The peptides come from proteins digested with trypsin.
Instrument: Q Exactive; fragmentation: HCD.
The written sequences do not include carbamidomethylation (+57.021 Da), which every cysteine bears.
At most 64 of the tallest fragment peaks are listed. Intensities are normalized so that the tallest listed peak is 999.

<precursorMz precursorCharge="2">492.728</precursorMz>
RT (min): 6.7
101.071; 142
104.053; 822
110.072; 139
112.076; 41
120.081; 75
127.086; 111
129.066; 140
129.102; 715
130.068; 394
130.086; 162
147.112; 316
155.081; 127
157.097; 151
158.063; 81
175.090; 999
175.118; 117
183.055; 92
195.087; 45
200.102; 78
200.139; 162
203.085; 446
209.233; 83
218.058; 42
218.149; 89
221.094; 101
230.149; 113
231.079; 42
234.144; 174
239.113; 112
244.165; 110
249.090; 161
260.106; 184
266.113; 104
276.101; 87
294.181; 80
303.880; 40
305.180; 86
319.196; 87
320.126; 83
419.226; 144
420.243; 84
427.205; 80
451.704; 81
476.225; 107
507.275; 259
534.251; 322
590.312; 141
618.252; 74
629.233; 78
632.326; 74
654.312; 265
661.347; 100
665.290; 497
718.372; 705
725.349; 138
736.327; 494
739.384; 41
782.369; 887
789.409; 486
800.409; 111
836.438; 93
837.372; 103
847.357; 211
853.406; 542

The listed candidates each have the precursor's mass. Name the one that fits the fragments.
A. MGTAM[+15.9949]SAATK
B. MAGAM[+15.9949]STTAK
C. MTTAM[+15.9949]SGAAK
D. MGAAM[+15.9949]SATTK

B: MAGAM[+15.9949]STTAK. Totals of matched b and y ions: 4 for A, 12 for B, 4 for C and 8 for D.

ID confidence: almost certain
Peak labels:
m/z 101.071: int. AG-CO
m/z 104.053: imm. M
m/z 129.066: int. AG
m/z 129.102: y1-H2O
m/z 130.086: y1-NH3
m/z 147.112: y1
m/z 175.090: a2
m/z 200.102: int. AGA
m/z 200.139: y2-H2O
m/z 203.085: b2
m/z 218.149: y2
m/z 260.106: b3
m/z 276.101: int. GAM[+15.9949]
m/z 319.196: y3
m/z 420.243: y4
m/z 427.205: y9^2
m/z 507.275: y5
m/z 590.312: y6-CH4SO
m/z 654.312: y6
m/z 661.347: y7-CH4SO
m/z 718.372: y8-CH4SO
m/z 725.349: y7
m/z 782.369: y8
m/z 789.409: y9-CH4SO
m/z 853.406: y9
Further peaks fit a co-eluting peptide: M[+15.9949]TAMDNASK/2 at m/z 492.71, with y2 234.144, b2 249.090, y3 305.180, b3 320.126, y4 419.226, y5 534.251, y6 665.290, y7 736.327, y8 837.372